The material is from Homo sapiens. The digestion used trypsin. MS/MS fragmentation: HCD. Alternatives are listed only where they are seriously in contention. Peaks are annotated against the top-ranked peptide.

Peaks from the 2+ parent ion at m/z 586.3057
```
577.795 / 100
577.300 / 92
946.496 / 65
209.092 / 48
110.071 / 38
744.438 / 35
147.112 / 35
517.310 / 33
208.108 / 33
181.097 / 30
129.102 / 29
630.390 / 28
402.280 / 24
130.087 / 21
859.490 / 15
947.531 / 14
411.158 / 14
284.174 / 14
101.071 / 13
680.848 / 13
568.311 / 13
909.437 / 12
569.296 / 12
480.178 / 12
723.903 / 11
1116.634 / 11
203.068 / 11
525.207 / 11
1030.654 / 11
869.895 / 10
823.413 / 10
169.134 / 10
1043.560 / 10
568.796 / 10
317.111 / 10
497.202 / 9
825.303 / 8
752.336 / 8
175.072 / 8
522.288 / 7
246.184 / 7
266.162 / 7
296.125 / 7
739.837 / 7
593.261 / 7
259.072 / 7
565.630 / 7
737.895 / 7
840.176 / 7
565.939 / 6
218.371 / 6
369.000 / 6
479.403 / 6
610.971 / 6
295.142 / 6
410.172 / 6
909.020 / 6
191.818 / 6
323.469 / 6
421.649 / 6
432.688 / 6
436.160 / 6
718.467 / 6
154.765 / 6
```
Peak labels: y1 (147.112); y2 (246.184); y3 (402.280); y4 (517.310); y5 (630.390); y6 (744.438); y8 (946.496); y9 (1043.560); y1-H2O (129.102); y1-NH3 (130.087); b2-H2O (208.108); b2-NH3 (209.092); b3-H2O (295.142); b3-NH3 (296.125); b4-H2O (410.172); b4-NH3 (411.158); b7-H2O (752.336); a1 (101.071); prec-H2O^2 (577.300); prec-NH3^2 (577.795); int(SN[+0.9840]-CO) (175.072); int(SN[+0.9840]) (203.068); int(SN[+0.9840]N) (317.111)
Top hit: QPSN[+0.9840]NLDRVK [very strong, 99%]
Modifications: deamidation on N4; Chemical formula: C48H82N16O18; Calculated mass: 1170.5993 Da; Intensity explained: 61%; Backbone bonds with an ion: 8 of 9; Species: Homo sapiens